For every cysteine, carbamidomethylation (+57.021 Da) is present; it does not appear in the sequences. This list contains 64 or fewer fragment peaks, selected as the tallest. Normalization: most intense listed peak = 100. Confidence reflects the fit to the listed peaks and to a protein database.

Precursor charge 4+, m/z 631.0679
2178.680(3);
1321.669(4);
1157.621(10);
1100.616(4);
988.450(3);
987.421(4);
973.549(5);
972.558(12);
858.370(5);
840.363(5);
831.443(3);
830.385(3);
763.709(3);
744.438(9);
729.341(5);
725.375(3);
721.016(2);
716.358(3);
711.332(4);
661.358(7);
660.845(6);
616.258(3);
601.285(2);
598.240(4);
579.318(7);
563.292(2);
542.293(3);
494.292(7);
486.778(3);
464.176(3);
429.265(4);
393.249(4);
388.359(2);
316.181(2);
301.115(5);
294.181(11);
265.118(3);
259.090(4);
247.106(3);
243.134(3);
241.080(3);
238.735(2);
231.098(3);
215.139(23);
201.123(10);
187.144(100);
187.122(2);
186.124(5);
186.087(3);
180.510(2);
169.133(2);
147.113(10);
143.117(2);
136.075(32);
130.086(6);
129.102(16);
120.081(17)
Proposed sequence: TLEEGKGDLEEYGQDLLHTVFK
Confidence: firm, 99%
Close rivals: none close
Calculated monoisotopic mass: 2520.2384 Da
Intensity explained: 81%
Bond coverage: 14 of 21
Organism: Homo sapiens
Precursor neutral mass: 2520.242 Da
Cleavage: one end was not made by the enzyme
Order taken from the database: T1-L2, E3-D8, L9-E10
Fragment assignments: 187.144 (a2), 136.075 (Y immonium), 215.139 (b2), 120.081 (F immonium), 129.102 (y1-H2O), 972.558 (y8), 294.181 (y2), 147.113 (y1), 1157.621 (y10), 201.123 (internal-TV), 744.438 (y6), 494.292 (y4), 579.318 (y10^2), 130.086 (y1-NH3), 660.845 (y11^2), 186.124 (internal-GK), 301.115 (internal-GQD), 1100.616 (y9), 711.332 (b13^2), 429.265 (y7^2), 259.090 (internal-EE), 393.249 (y3), 243.134 (internal-LE), 464.176 (internal-YGQD), 241.080 (internal-EE-H2O), 186.087 (internal-GQ), 542.293 (y9-NH3^2), 486.778 (y8^2), 725.375 (y12^2), 716.358 (y12-H2O^2), 830.385 (b8), 231.098 (internal-EE-CO), 316.181 (y5^2), 601.285 (b11^2)

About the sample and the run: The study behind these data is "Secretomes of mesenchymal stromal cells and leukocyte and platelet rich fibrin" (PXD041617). The sample under study is from Homo sapiens. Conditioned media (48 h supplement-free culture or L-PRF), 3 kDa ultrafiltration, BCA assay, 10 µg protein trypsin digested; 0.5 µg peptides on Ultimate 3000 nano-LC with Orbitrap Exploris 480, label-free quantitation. Recorded for this sample: material: L-PRF conditioned medium; extract: conditioned medium, 3 kDa ultrafiltration. The proteins had been digested by trypsin. Ion dissociation was performed by HCD.